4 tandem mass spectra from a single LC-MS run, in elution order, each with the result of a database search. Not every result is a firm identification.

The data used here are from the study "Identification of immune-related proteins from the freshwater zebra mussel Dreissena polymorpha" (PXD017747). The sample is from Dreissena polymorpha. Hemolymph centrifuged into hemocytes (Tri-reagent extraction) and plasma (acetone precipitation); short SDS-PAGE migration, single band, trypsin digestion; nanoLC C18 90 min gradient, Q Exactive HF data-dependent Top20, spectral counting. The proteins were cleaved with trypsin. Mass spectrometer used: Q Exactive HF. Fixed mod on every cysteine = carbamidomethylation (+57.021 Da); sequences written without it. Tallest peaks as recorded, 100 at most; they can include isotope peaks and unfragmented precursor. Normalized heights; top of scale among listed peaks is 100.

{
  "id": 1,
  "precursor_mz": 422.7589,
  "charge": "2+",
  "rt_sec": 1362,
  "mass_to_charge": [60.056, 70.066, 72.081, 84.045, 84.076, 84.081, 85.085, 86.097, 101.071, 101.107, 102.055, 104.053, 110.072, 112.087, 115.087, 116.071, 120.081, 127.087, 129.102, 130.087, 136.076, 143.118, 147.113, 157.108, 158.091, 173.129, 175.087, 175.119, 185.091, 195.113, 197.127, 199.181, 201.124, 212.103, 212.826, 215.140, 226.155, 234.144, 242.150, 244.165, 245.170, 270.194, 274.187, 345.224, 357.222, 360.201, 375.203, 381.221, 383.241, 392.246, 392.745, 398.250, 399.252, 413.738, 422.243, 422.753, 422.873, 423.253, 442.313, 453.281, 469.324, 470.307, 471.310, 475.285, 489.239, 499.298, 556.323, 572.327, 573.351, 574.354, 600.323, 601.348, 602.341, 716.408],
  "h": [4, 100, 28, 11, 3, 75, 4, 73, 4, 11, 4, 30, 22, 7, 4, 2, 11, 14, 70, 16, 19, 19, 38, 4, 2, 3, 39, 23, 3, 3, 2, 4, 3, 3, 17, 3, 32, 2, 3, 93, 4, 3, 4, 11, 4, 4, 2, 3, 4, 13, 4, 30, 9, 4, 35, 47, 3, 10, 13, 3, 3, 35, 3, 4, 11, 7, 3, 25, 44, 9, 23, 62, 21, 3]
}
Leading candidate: no peptide assigned

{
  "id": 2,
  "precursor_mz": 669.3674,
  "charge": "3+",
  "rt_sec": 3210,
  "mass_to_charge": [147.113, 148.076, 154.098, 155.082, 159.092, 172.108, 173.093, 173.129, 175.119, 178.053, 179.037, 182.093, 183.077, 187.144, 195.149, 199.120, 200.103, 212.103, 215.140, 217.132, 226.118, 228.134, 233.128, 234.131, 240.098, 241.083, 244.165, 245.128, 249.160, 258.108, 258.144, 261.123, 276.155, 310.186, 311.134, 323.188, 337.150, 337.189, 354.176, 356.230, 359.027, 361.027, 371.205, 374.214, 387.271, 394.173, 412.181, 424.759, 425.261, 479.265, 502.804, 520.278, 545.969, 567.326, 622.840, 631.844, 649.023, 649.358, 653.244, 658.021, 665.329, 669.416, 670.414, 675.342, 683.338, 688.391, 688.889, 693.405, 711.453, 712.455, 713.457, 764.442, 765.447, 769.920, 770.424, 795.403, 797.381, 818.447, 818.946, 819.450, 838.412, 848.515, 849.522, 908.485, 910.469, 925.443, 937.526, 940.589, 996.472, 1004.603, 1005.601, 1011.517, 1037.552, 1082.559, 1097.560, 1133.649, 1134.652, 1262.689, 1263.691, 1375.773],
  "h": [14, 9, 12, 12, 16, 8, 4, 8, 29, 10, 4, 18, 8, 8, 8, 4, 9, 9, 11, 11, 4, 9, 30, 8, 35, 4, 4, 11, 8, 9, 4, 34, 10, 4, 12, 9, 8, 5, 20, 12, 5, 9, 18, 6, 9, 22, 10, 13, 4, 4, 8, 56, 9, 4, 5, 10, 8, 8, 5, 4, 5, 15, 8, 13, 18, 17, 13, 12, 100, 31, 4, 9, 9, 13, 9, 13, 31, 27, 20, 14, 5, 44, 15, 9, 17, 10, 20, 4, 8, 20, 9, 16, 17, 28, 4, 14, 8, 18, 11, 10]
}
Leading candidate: unknown

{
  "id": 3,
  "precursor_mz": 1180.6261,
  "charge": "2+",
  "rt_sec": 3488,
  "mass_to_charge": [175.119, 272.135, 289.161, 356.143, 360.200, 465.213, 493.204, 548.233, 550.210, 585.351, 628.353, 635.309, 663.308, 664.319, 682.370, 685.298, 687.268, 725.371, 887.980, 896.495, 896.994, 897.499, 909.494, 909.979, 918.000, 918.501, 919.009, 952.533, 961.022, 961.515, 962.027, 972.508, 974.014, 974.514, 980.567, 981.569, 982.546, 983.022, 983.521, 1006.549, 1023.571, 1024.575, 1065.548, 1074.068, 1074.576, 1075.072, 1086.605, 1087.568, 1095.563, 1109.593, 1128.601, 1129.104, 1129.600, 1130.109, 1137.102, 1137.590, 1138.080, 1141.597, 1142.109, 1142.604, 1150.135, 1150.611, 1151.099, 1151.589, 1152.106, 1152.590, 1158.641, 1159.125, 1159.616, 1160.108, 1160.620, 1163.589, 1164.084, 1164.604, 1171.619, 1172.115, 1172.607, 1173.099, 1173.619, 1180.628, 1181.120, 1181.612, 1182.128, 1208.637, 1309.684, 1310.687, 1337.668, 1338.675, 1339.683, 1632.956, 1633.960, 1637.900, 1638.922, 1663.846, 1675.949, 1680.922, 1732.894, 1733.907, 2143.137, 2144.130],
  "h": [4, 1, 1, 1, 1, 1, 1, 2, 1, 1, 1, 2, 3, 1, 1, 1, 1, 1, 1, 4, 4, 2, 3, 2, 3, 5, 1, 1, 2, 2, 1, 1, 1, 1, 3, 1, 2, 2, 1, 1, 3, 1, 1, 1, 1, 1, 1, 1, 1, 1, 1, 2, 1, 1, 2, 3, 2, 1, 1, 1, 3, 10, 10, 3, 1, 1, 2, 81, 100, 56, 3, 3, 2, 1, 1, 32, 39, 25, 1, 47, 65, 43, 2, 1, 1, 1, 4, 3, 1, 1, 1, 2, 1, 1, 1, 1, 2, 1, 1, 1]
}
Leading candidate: no reliable match

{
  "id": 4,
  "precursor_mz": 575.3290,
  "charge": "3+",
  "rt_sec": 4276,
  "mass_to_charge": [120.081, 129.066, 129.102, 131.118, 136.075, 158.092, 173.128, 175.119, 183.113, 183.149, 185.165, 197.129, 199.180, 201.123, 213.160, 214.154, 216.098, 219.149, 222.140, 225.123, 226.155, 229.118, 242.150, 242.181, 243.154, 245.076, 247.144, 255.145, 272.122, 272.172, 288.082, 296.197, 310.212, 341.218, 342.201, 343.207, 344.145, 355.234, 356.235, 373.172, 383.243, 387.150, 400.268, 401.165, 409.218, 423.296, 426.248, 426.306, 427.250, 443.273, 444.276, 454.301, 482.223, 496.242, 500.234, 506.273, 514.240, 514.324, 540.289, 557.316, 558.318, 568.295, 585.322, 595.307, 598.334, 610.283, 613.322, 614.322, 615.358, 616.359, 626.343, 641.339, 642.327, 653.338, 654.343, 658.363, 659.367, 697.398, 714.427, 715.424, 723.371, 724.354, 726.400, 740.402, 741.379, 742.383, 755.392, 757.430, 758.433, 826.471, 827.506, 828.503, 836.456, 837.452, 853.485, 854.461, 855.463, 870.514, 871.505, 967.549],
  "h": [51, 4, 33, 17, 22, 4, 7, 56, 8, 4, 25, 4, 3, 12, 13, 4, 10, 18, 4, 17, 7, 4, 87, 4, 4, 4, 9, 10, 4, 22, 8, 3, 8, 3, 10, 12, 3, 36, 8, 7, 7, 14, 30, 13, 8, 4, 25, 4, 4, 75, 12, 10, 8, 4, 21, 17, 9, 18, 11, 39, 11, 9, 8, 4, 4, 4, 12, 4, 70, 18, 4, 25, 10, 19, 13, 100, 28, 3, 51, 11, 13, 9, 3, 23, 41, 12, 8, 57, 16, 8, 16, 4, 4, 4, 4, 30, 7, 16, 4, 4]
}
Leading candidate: no confident match